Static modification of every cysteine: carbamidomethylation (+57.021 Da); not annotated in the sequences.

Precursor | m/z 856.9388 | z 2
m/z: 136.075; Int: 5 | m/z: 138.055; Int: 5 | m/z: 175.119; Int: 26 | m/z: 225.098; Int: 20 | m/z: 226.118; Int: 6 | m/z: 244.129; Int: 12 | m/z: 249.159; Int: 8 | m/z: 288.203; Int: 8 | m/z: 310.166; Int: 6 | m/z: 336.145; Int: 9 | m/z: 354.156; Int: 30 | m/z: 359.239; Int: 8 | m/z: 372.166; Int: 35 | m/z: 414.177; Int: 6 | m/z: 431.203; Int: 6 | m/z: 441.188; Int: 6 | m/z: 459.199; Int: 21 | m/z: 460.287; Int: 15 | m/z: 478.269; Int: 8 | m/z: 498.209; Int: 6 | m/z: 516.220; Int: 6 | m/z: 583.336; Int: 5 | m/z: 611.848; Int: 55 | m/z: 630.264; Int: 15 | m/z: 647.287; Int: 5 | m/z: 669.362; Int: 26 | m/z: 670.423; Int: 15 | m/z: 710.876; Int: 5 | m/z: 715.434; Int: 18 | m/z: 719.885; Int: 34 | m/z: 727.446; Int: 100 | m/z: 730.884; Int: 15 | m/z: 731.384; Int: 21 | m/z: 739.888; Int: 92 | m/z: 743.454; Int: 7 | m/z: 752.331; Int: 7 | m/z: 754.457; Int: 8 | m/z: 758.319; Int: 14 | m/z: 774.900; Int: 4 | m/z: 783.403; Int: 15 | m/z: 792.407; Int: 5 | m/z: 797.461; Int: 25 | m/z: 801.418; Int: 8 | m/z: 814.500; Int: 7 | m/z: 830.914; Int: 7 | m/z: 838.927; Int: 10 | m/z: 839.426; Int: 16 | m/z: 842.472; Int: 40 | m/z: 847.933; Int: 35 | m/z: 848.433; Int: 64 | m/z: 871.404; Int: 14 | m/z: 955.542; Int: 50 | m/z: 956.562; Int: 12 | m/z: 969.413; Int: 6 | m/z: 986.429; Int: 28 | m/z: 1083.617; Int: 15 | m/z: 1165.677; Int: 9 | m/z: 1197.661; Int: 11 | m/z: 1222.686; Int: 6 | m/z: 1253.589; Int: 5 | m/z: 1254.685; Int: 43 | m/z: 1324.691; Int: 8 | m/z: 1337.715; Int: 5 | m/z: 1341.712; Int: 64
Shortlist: {"FSHSGNQLDGPITALR": "99%"}
Elemental formula: C74H117N23O24 | Calculated monoisotopic mass: 1711.8642 Da | Mass error: -0.7 ppm | Intensity explained: 67% | Bonds covered: 14 of 15 | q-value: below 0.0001 | Precursor neutral mass: 1711.863 Da | Stretches of unproven order: P11-I12
Fragment annotation: 727.446: y7; 739.888: y14^2+; 1341.712: y13; 848.433: precursor-NH3^2+; 1254.685: y12; 842.472: y8; 847.933: precursor-H2O^2+; 372.166: b3; 354.156: b3-H2O; 986.429: b9; 175.119: y1; 731.384: y14-H2O^2+ M+1; 459.199: b4; 225.098: internal-SH; 460.287: y4; 670.423: y6; 730.884: y14-H2O^2+; 630.264: b6; 783.403: y15^2+; 1083.617: y10; 871.404: b8; 758.319: b7; 1197.661: y11; 359.239: y3; 1324.691: y13-NH3; 288.203: y2; 969.413: b9-NH3; 441.188: b4-H2O; 516.220: b5; 431.203: a4; 498.209: b5-H2O; 1253.589: b12

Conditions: Sample conditions: organism: human gut microbiota; material: fecal microbes (stool). Protein cleavage by trypsin. The measurements used Orbitrap Fusion as the mass spectrometer and HCD for fragmentation.